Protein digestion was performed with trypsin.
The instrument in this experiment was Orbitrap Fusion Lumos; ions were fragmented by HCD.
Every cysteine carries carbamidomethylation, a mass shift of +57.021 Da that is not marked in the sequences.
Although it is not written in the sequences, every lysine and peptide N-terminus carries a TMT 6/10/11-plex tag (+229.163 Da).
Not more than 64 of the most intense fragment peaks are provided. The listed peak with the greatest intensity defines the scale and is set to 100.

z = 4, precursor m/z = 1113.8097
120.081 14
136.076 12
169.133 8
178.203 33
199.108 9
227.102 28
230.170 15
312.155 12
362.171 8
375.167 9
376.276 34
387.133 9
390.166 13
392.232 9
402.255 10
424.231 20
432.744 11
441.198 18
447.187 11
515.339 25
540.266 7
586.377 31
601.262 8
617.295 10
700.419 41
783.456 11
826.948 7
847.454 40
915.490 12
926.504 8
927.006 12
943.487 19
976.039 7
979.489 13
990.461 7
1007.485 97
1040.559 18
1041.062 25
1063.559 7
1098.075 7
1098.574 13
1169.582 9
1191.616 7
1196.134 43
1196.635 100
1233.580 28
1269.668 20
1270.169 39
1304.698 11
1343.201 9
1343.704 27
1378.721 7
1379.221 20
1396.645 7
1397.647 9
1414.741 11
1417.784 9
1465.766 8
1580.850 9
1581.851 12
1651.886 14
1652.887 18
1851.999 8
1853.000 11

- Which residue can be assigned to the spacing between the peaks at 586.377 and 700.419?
  Here the gap is 114.042, a match for asparagine (N) with its residue mass of 114.043.

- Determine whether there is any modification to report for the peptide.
  Yes, record oxidation on M6.

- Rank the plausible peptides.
  ATIANM[Oxidation]CPEYGATAAFFPVDEVSIAYLLQTGREEDK
Match confidence: 99%

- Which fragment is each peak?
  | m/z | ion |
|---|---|
| 1196.64 | y19++ isotope |
| 1007.49 | b7 |
| 1196.13 | y19++ |
| 700.42 | b5 |
| 847.45 | b6 |
| 1270.17 | y20++ isotope |
| 376.28 | y1 |
| 586.38 | b4 |
| 227.10 | int(PE) |
| 1233.58 | b9 |
| 1343.70 | y21++ isotope |
| 515.34 | b3 |
| 1041.06 | y16++ isotope |
| 1379.22 | y22++ isotope |
| 1269.67 | y20++ |
| 943.49 | b7-CH4SO |
| 1652.89 | y12 isotope |
| 441.20 | int(PVDE) |
| 1040.56 | y16++ |
| 230.17 | tag ion |
| 1651.89 | y12 |
| 120.08 | imm F |
| 1098.57 | y17++ isotope |
| 979.49 | a7 |
| 390.17 | int(PEY) |
| 1581.85 | y11 isotope |
| 136.08 | imm Y |
| 312.16 | int(PVD) |
| 927.01 | y14++ isotope |
| 1853.00 | y14 isotope |
| 783.46 | b6-CH4SO |
| 447.19 | int(PEYG) |
| 1304.70 | y9 |
| 402.26 | b2 |
| 1417.78 | y10 |
| 1580.85 | y11 |
| 1343.20 | y21++ |
| 1169.58 | b9-CH4SO |
| 1397.65 | b10 isotope |
| 387.13 | int(CPE) |
| 199.11 | int(PE-CO) |
| 1852.00 | y14 |
| 926.50 | y14++ |
| 1378.72 | y22++ |
| 540.27 | int(PVDEV) |
| 1191.62 | y8 |
| 976.04 | y15++ |
| 1396.65 | b10 |
| 1063.56 | y7 |
| 1098.08 | y17++ |
| 990.46 | b7-NH3 |

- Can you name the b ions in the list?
  b2, b3, b4, b5, b6, b7, b9 and b10.

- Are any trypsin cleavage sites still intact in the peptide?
  The missed-cleavage count is 1, with no cut after R32.